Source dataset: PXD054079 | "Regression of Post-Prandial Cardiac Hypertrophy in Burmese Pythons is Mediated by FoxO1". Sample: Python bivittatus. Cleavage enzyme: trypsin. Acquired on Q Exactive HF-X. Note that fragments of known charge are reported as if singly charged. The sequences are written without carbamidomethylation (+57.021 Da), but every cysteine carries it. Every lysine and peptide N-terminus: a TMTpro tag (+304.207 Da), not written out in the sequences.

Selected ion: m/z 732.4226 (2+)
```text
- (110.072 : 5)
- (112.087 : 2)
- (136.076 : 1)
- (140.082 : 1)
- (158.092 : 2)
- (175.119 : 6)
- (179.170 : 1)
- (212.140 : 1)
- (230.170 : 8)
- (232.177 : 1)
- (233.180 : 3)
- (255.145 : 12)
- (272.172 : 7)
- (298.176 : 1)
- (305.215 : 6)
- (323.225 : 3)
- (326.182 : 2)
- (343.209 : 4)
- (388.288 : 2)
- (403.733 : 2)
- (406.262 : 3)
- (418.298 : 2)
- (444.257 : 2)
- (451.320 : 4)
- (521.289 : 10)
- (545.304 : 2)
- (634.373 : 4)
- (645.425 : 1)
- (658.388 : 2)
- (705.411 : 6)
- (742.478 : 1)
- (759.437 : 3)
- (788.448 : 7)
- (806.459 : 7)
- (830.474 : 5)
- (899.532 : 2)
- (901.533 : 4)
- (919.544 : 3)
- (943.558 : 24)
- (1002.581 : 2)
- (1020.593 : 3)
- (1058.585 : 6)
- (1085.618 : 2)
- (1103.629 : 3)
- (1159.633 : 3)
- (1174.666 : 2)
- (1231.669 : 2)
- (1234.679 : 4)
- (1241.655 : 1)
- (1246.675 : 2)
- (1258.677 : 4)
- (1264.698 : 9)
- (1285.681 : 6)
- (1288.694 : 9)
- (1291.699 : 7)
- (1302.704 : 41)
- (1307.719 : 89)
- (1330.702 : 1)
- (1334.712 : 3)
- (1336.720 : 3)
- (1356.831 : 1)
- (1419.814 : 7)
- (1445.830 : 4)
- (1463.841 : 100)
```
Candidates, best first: {"TDLATLTTAPR": "confident"}
Modified residues: only the fixed ones; Calculated monoisotopic mass: 1462.8316 Da; Precursor error: -0.6 ppm; Matched intensity: 50%; Bond coverage: 10 of 10; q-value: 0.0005; Stretches of unproven order: none
Labelled peaks:
```text
- (110.072 : 5) ?
- (112.087 : 2) imm R-NH3
- (136.076 : 1) ?
- (140.082 : 1) ?
- (158.092 : 2) y1-NH3
- (175.119 : 6) y1
- (179.170 : 1) ?
- (212.140 : 1) ?
- (230.170 : 8) ?
- (232.177 : 1) ?
- (233.180 : 3) ?
- (255.145 : 12) y2-NH3
- (272.172 : 7) y2
- (298.176 : 1) ?
- (305.215 : 6) tag ion
- (323.225 : 3) ?
- (326.182 : 2) y3-NH3
- (343.209 : 4) y3
- (388.288 : 2) ?
- (403.733 : 2) ?
- (406.262 : 3) b1
- (418.298 : 2) ?
- (444.257 : 2) y4
- (451.320 : 4) ?
- (521.289 : 10) b2
- (545.304 : 2) y5
- (634.373 : 4) b3
- (645.425 : 1) ?
- (658.388 : 2) y6
- (705.411 : 6) b4
- (742.478 : 1) ?
- (759.437 : 3) y7
- (788.448 : 7) b5-H2O
- (806.459 : 7) b5
- (830.474 : 5) y8
- (899.532 : 2) ?
- (901.533 : 4) b6-H2O
- (919.544 : 3) b6
- (943.558 : 24) y9
- (1002.581 : 2) b7-H2O
- (1020.593 : 3) b7
- (1058.585 : 6) y10
- (1085.618 : 2) ?
- (1103.629 : 3) b8-H2O
- (1159.633 : 3) ?
- (1174.666 : 2) b9-H2O
- (1231.669 : 2) ?
- (1234.679 : 4) ?
- (1241.655 : 1) ?
- (1246.675 : 2) ?
- (1258.677 : 4) ?
- (1264.698 : 9) ?
- (1285.681 : 6) ?
- (1288.694 : 9) ?
- (1291.699 : 7) ?
- (1302.704 : 41) ?
- (1307.719 : 89) ?
- (1330.702 : 1) ?
- (1334.712 : 3) ?
- (1336.720 : 3) ?
- (1356.831 : 1) ?
- (1419.814 : 7) ?
- (1445.830 : 4) ?
- (1463.841 : 100) prec
```